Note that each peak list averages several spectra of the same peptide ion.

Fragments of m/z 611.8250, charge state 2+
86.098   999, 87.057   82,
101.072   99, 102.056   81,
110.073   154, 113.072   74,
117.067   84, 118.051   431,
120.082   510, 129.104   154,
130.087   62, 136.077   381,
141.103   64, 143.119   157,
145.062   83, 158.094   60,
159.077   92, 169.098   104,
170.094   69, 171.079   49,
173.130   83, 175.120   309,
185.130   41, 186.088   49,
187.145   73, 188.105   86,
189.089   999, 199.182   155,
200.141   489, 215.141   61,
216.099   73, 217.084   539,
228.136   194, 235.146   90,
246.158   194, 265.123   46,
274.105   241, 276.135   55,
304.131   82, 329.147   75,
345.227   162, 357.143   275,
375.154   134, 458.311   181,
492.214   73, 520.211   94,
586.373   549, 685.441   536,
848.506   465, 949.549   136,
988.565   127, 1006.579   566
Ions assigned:
imm. L/I	86.098
a2	189.089
y9	1006.579
y5	586.373
b2	217.084
y6	685.441
internal VQ-CO	200.141
y7	848.506
a1	118.051
imm. Y	136.077
y1	175.120
b4-H2O	357.143
b3	274.105
y2	246.158
internal VQ	228.136
y4	458.311
y3	345.227
y8	949.549
b4	375.154
y9-H2O	988.565
imm. Q	101.072
b5-H2O	520.211
internal GT	159.077
y1-NH3	158.094
internal TY	265.123
Putative peptide: (+58.01)-SAGTYVQIVAR
Conf.: very high, 99%
Modified residues: carboxymethylation on the N-terminus
Chemical formula: C53H87N15O18
Calculated monoisotopic mass: 1221.6354 Da
Matched intensity: 75%
Backbone bonds with an ion: 9 of 10
Order taken from the database: S1-A2

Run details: The material is from Escherichia coli. Fragmentation mode: HCD.